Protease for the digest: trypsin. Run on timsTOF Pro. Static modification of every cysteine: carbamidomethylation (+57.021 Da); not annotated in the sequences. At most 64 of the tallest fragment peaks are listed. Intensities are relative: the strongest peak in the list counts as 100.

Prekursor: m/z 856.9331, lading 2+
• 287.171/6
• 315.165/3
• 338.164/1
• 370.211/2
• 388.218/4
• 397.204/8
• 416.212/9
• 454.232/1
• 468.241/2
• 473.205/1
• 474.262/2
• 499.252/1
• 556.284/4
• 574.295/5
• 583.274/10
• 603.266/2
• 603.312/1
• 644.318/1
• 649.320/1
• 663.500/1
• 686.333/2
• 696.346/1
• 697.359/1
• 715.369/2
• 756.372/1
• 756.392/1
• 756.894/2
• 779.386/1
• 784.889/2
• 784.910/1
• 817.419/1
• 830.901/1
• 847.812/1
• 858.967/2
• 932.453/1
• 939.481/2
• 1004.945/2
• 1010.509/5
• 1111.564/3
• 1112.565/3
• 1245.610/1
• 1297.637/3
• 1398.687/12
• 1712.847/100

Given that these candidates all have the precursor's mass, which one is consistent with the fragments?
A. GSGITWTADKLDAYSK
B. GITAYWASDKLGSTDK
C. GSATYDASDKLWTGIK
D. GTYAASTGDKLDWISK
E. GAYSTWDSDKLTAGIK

Answer A: GSGITWTADKLDAYSK.

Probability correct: 90%
Peak identities: y3 (397.20); y4 (468.24); y5 (583.27); y6 (696.35); y8 (939.48); y9 (1010.51); y10 (1111.56); y10^2+ (556.28); y11 (1297.64); y11^2+ (649.32); y12 (1398.69); y13^2+ (756.39); y14^2+ (784.91); b4 (315.17); b5 (416.21); b12 (1245.61); b8-18 (756.37); b11-18 (1112.57); a4 (287.17); a5 (388.22); parent (1712.85); y13^2+ isotope (756.89)